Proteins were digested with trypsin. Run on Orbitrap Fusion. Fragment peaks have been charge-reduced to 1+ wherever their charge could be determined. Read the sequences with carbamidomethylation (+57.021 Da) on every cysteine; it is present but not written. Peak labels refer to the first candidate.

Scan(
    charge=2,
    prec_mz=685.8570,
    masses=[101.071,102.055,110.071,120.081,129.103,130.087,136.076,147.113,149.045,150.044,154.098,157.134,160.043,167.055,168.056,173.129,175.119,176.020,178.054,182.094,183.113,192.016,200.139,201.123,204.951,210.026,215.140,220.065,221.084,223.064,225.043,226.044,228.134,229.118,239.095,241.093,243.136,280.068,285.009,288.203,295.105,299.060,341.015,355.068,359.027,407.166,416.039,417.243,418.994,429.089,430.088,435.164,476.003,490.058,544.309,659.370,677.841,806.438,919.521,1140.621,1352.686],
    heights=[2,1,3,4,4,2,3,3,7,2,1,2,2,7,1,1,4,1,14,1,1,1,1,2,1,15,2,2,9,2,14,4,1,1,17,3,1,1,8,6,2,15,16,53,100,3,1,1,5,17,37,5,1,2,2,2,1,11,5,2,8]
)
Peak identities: y1 +R = 175.119, y2 +L = 288.203, y3 +E = 417.243, y5 +IE = 659.370, y6 +F = 806.438, y7 +I = 919.521, b2-H2O = 182.094, b4-NH3 = 435.164, a1 = 101.071, immonium E = 102.055, immonium H = 110.071, immonium F = 120.081
Likeliest peptide: QADHIFIEELR (0.90)
PTMs: none | Matched intensity: 10% | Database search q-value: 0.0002 | Measured neutral mass: 1369.699 Da | Order taken from the database: Q1-H4, I7-E8